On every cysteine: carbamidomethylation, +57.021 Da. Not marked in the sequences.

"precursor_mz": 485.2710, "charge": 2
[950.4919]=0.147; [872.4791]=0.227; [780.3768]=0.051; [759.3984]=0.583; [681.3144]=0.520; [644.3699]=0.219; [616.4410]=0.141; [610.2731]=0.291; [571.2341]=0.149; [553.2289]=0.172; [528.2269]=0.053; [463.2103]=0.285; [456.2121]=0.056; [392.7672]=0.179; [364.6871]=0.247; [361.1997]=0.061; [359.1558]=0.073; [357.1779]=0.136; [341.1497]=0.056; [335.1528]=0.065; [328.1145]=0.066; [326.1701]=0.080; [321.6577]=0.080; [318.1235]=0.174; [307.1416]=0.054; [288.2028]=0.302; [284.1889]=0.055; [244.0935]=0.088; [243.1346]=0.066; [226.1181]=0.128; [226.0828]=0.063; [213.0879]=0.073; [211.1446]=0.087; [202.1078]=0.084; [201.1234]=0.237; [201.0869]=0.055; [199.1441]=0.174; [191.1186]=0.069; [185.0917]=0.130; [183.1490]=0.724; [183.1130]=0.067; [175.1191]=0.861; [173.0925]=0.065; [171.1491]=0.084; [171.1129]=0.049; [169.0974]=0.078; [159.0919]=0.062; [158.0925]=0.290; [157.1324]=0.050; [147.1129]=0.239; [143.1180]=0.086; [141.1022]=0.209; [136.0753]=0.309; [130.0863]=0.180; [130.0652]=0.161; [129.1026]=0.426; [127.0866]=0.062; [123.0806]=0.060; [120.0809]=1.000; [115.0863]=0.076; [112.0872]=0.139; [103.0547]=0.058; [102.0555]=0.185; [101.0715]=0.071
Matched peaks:
m/z 102.0555: immonium E
m/z 112.0872: immonium R-NH3
m/z 158.0925: y1-NH3
m/z 175.1191: y1
m/z 183.1490: a2
m/z 211.1446: b2
m/z 288.2028: y2
m/z 326.1701: b3
m/z 357.1779: INE internal
m/z 644.3699: y5
m/z 759.3984: y6
m/z 872.4791: y7
Best candidate: PIDINELR, almost certain
Mass error: -1.7 ppm
Source protein: Serine-tRNA synthetase type1 N-terminal domain-containing protein (PTTT1_LOCUS16384, A0A8J9X3J7)
Residues: 2-9
Taxon: Phaeodactylum tricornutum

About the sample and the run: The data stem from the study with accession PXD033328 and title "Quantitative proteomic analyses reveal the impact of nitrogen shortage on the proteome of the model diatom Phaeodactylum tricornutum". The specimen is from Phaeodactylum tricornutum. Conditions of this sample: strain: Pt1 CCMP2561; material: cells; time: 7 days. Peptides were generated by digestion with trypsin. The fragmentation method was HCD, and the measurements were made on Q Exactive HF.